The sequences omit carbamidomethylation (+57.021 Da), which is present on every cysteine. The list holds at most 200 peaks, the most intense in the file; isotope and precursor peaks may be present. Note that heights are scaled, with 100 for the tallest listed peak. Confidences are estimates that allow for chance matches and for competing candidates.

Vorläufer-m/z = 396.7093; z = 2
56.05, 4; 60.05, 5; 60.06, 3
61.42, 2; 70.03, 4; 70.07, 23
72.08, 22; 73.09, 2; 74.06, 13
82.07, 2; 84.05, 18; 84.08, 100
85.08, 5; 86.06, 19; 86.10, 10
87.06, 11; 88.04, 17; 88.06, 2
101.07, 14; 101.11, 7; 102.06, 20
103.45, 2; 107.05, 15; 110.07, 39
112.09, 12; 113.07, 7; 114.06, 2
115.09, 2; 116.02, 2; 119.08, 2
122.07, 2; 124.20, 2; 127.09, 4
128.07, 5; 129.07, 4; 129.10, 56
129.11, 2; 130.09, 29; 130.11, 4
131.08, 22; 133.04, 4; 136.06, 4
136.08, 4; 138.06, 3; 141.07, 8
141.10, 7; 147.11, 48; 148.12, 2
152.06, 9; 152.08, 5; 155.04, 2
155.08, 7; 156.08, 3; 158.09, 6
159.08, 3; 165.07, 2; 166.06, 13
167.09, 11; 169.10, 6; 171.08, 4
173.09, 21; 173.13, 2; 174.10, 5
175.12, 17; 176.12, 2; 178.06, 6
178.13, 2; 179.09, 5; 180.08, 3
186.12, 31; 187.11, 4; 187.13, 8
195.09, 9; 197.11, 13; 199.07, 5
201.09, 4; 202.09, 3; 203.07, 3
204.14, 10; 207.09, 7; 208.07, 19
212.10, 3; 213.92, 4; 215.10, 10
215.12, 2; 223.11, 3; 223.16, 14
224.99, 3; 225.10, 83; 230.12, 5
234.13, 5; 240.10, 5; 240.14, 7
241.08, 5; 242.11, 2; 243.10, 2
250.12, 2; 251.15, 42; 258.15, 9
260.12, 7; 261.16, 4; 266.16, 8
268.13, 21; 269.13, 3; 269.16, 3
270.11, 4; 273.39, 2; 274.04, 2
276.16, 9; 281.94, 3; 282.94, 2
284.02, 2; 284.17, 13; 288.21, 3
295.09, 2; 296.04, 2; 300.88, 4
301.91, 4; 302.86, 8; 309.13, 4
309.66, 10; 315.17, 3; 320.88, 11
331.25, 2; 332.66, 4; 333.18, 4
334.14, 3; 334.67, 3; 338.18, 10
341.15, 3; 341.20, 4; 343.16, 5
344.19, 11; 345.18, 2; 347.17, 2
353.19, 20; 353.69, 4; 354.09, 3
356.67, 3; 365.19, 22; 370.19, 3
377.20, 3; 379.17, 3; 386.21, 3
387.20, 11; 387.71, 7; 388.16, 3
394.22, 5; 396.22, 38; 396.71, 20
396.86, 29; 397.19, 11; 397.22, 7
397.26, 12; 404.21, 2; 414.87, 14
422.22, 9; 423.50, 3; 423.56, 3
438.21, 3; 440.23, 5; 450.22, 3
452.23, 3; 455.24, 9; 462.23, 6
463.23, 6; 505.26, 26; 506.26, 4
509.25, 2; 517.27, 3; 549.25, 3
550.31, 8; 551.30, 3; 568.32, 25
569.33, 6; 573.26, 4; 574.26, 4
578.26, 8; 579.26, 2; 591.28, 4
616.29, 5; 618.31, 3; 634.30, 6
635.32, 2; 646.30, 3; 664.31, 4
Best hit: SHLNGHK
Estimated probability: 0.99
Modifications: none
Chemical formula: C33H53N13O10
Share of listed intensity explained: 36%
Cleavages seen: 6 of 6
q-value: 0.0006
Protein match: Polypyrimidine tract-binding protein 1 (PTBP1, P26599)
Residues: 418-424
Taxon: Homo sapiens
Precursor neutral mass: 791.404 Da
Peptide ends: one end was not made by the enzyme
Order not fixed by the main ion series: none
Explained peaks:
60.05  a1+
84.08  imm(K-NH3)
85.08  imm(K-NH3) M+1
86.10  imm(L/I)
87.06  imm(N)
88.06  imm(N) M+1
101.11  imm(K)
110.07  imm(H)
129.10  y1-H2O+
130.09  y1-NH3+
130.11  y1-H2O+ M+1
147.11  y1+
148.12  y1+ M+1
197.11  a2+
207.09  b2-H2O+
225.10  b2+
266.16  y2-H2O+
276.16  y5-NH3++
284.17  y2+
309.13  NGH internal
338.18  b3+
341.20  y3+
353.19  y6++
353.69  y6++ M+1
387.71  prec-H2O++
396.71  prec++
422.22  HLNG internal
438.21  y4-NH3+
452.23  b4+
455.24  y4+
509.25  b5+
551.30  y5-NH3+
568.32  y5+
569.33  y5+ M+1
618.31  a6+
646.30  b6+

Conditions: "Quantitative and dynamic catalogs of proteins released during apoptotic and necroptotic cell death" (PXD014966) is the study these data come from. The sample analysed here came from Homo sapiens. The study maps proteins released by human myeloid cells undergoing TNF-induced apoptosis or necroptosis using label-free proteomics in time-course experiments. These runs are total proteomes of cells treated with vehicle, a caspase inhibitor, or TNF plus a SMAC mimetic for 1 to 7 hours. The sample: time: 7 h; method: label-free. For digestion, trypsin was used. The method of fragmentation was HCD.